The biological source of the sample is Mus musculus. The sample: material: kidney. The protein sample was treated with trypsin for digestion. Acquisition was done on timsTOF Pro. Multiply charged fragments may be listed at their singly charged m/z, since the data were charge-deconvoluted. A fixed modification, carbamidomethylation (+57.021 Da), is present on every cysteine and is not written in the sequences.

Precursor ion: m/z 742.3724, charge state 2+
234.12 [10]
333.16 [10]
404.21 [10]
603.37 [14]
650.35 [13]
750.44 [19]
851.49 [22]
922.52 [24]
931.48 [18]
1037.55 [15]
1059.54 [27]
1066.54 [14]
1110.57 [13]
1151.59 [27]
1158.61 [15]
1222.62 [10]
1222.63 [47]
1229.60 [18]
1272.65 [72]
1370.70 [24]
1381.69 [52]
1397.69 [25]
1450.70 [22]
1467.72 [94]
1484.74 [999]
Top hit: NFANDATFEIK[hydroxyisobutyryl]K (0.35)
Assigned peaks: 234.12 is a2, 333.16 is b3, 603.37 is y4, 750.44 is y5, 851.49 is y6, 922.52 is y7, 1037.55 is y8, 1151.59 is y9, 1222.63 is y10